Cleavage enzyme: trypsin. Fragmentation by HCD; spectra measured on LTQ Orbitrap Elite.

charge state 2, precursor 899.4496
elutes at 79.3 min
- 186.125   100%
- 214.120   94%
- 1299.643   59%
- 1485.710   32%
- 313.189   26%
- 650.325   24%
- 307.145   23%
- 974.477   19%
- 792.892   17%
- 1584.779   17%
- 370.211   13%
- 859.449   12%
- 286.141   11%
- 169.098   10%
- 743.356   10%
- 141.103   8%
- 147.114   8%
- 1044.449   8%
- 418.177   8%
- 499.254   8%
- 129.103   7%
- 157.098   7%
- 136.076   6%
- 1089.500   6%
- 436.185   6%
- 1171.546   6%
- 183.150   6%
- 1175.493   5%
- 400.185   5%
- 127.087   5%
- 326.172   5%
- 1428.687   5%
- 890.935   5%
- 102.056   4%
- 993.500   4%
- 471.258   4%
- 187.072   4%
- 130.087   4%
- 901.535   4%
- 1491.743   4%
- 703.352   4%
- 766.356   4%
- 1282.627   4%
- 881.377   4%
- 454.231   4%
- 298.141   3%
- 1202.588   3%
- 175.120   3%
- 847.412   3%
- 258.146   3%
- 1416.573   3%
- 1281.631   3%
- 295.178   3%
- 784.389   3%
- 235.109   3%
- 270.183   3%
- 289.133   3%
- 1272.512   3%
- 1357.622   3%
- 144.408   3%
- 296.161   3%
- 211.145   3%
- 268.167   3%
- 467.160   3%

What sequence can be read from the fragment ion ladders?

The uncharged mass of the precursor at m/z 899.4496 (2+) is 1796.885 Da.

y ions, from the C-terminus, starting at water plus a proton (19.018):
y1 147.114: +128.096 = K
y2 307.145: +160.031 = C(+57.02)
y3 436.185: +129.040 = E
y 703.352: +267.167 = an unresolved gap
y 859.449: +156.097 = R
y 974.477: +115.028 = D
y 1089.500: +115.023 = D
y 1202.588: +113.088 = L/I
y 1299.643: +97.055 = P
y 1428.687: +129.044 = E
y 1485.710: +57.023 = G
y 1584.779: +99.069 = V
Intact peptide (MH+) less the final y ion: 213.11 = a mass that would fit G + R, or N + V

b ladder as read from the N-terminus, with a proton (1.007) as the base:
b2 214.120: +213.113 = a mass that would fit G + R, or N + V
b3 313.189: +99.069 = V
b4 370.211: +57.022 = G
b5 499.254: +129.043 = E
b 1491.743: +992.489 = an unresolved gap
Subtract the last b ion from the whole peptide (MH+, less water): 288.14 = a mass that would fit C(+57.02) + K

Partial sequence: [213.113]VGEPLDDR[267.167]EC(cam)K. L is written for L/I.

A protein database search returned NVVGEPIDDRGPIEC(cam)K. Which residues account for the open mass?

- NV: calculated 213.111, observed 213.113
- GPI: calculated 267.158, observed 267.167
Its calculated mass is 1796.873 Da, and the precursor gives 1796.885.

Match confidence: near certain
Marked peaks:
186.13	a2
214.12	b2
1299.64	y11
1485.71	y13
313.19	b3
650.33	y11++
307.15	y2
974.48	y8
792.89	y14++
1584.78	y14
370.21	b4
859.45	y7
286.14	int VGE
743.36	y13++
147.11	y1
418.18	y3-H2O
499.25	b5
129.10	y1-H2O
157.10	int VG
1089.50	y9
436.19	y3
183.15	int PI-CO
326.17	int PID
1428.69	y12
890.94	p-NH3++
102.06	imm(E)
471.26	a5
187.07	int GE
130.09	y1-NH3
1491.74	b14
703.35	y6
1282.63	y11-NH3
1202.59	y10
1281.63	y11-H2O
295.18	b3-H2O
289.13	y2-H2O
296.16	b3-NH3
211.15	int PI
268.17	int GPI